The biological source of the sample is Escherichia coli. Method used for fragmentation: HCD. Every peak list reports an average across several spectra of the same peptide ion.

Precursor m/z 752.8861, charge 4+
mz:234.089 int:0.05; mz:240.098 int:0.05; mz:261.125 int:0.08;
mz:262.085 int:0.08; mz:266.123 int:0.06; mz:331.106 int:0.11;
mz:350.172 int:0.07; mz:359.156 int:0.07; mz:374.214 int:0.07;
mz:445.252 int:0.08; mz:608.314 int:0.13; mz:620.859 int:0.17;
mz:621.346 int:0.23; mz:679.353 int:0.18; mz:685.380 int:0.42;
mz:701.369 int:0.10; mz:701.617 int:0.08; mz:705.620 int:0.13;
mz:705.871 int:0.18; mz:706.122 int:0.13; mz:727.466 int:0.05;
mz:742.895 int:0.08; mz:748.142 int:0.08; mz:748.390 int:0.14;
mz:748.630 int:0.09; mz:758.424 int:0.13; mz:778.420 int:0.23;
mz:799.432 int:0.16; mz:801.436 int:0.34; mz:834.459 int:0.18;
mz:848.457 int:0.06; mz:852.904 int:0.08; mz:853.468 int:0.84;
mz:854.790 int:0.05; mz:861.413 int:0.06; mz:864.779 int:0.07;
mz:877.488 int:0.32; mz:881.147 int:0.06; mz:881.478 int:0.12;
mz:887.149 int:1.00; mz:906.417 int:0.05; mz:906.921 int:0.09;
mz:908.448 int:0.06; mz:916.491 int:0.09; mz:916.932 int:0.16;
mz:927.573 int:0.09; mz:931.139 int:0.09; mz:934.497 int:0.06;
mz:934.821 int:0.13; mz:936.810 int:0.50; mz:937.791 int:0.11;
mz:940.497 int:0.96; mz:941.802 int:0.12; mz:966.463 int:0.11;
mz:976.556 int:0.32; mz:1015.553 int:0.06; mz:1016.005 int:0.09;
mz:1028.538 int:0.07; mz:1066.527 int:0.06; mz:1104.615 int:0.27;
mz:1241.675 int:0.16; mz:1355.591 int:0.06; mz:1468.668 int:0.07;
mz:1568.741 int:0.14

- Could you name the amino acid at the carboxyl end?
  It is arginine (R).

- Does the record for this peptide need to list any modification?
  None.

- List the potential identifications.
    TVSETTFGRDFNEALVHQVVVAYAAGAR	very high, 99%

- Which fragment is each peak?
  374.214 = y4; 445.252 = y5; 608.314 = y6; 679.353 = y7; 778.420 = y8; 877.488 = y9; 976.556 = y10; 1104.615 = y11; 1241.675 = y12; 621.346 = y12^2; 748.390 = y21^3; 864.779 = y24^3; 936.810 = y26^3; 1066.527 = b19^2; 748.630 = parent-NH3^4; 350.172 = internal TTF

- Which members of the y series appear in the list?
  y4, y5, y6, y7, y8, y9, y10, y11, y12, y21, y24 and y26.

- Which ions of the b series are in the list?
  b19.